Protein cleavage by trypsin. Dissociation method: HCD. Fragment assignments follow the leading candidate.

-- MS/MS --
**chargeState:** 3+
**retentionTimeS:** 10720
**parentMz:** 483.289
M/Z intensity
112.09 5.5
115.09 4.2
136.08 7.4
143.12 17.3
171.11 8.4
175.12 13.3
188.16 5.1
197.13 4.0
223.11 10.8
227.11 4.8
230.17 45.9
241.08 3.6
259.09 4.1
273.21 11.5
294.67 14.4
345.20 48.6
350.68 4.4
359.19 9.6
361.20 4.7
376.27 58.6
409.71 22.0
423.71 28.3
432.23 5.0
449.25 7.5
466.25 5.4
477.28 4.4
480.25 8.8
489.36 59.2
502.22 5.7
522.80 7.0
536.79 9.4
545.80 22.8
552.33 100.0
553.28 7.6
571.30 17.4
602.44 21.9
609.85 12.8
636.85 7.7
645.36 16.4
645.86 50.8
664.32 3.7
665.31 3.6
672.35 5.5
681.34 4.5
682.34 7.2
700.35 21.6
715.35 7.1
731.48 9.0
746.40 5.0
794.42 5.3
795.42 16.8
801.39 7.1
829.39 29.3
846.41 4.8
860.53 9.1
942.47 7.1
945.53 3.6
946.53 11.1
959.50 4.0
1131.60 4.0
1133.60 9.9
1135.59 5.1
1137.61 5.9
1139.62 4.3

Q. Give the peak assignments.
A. 376.27 (y1), 489.36 (y2), 602.44 (y3), 731.48 (y4), 860.53 (y5), 552.33 (y7++), 345.20 (b1), 432.23 (b2), 294.67 (b3++), 359.19 (b4++), 846.41 (b5), 423.71 (b5++), 959.50 (b6), 480.25 (b6++), 536.79 (b7++), 571.30 (b3-NH3), 700.35 (b4-NH3), 350.68 (b4-NH3++), 829.39 (b5-NH3), 942.47 (b6-NH3), 477.28 (precursor-H2O+++), 241.08 (int EE-H2O), 259.09 (int EE), 502.22 (int SREE), 112.09 (imm R-NH3), 230.17 (cleaved tag)

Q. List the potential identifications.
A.
1) [TMT6plex]-DSREEILK[TMT6plex] (0.99)

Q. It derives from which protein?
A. Caltractin (P05434), residues 98 to 105.